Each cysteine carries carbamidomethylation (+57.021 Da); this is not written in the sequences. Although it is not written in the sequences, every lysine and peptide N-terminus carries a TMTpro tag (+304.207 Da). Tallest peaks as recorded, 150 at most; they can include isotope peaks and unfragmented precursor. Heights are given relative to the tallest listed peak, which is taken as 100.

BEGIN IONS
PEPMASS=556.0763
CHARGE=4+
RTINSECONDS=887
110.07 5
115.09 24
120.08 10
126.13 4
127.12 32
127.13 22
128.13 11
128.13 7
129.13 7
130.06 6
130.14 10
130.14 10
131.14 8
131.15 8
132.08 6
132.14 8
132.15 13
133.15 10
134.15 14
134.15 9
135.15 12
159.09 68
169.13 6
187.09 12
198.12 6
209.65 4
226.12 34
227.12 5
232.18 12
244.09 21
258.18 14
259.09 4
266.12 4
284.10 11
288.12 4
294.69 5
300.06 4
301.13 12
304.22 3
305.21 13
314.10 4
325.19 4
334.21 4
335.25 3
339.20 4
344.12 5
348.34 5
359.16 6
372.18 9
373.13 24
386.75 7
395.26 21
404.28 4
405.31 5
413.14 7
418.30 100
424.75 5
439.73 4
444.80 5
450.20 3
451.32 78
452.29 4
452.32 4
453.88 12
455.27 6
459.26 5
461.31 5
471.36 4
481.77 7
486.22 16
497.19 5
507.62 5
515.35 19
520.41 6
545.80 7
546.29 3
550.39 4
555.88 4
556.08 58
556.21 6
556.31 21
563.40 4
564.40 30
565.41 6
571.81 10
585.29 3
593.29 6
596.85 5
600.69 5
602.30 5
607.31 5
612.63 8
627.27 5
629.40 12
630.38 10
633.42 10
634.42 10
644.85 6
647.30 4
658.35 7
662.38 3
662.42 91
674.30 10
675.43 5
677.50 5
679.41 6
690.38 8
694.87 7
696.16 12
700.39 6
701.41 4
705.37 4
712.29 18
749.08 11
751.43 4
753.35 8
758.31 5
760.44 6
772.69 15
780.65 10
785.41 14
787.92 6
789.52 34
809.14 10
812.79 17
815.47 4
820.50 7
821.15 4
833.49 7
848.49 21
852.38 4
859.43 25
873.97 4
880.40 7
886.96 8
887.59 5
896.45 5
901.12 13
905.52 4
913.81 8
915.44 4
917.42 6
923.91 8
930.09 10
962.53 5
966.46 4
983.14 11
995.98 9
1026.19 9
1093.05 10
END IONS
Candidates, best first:
#1 LPFWNEEIVPQIK	confident, 99%
Mass error: -1.9 ppm | Backbone bonds with an ion: 9 of 12 | Observed mass: 2220.276 Da | Termini: one end was not made by the enzyme | Order not shown by the fragments: E6-I8, P10-Q11
Fragment assignments:
y_1 451.32
y_2 564.40
y_4 789.52
y_4^2 395.26
y_5^2 444.80
y_8^2 630.38
b_1 418.30
b_2 515.35
b_3 662.42
b_4 848.49
b_5 962.53
y_3-17 675.43
y_4-17^2 386.75
a_4 820.50
parent^4 556.08
int PQ-28 198.12
int PQ 226.12
int NE 244.09
int EE 259.09
int WN 301.13
int PQI 339.20
int NEE 373.13
int NEEI 486.22
imm(F) 120.08
imm(W) 159.09
tag ion 305.21
tag reporter 126.13
tag reporter 127.12
tag reporter 127.13
tag reporter 128.13
tag reporter 128.13
tag reporter 129.13
tag reporter 130.14
tag reporter 130.14
tag reporter 131.14
tag reporter 131.15
tag reporter 132.14
tag reporter 132.15
tag reporter 133.15
tag reporter 134.15
tag reporter 134.15
tag reporter 135.15
int PQ+i 227.12
y_1+i 452.32
y_2+i 565.41

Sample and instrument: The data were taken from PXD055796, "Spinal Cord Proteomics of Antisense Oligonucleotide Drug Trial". The sample material stems from Homo sapiens. Protease used: trypsin. Tandem mass spectra were obtained on Orbitrap Astral by means of HCD fragmentation.